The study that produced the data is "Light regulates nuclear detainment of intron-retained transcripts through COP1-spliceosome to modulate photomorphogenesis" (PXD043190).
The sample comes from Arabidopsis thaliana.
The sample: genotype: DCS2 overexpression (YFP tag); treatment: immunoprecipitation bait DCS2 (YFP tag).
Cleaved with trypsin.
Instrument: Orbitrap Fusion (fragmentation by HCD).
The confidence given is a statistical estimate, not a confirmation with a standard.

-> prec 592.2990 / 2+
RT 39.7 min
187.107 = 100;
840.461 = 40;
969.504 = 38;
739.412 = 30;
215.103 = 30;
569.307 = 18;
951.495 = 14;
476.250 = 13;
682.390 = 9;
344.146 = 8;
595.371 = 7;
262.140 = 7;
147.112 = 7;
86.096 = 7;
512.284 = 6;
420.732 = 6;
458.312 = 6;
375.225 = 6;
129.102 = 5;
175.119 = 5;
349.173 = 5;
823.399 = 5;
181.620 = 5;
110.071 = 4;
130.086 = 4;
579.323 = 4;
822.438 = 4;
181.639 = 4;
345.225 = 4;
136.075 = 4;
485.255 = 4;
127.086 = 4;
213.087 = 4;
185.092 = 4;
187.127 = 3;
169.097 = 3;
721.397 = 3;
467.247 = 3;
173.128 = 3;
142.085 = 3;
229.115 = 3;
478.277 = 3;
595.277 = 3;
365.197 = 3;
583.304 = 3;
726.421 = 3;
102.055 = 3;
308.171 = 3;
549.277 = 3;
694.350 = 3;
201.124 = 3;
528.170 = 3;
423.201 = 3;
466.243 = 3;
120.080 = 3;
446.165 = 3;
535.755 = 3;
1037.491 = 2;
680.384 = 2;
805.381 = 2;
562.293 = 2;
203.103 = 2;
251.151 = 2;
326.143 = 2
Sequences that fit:
  LDDNMHLVAR 99%
PTMs: none; Elemental formula: C49H82N16O16S; Monoisotopic mass: 1182.5815 Da; Bond coverage: 8 of 9; Observed mass: 1182.583 Da; Residues the ladder does not order: V8-A9
What each peak is: imm(L/I) at 86.096, imm(H) at 110.071, y1 at 175.119, a2 at 201.124, b2 at 229.115, b3 at 344.146, y3 at 345.225, y7^2 at 420.732, y4 at 458.312, y9^2 at 535.755, prec-18^2 at 583.304, y5 at 595.371, y6 at 726.421, y7 at 840.461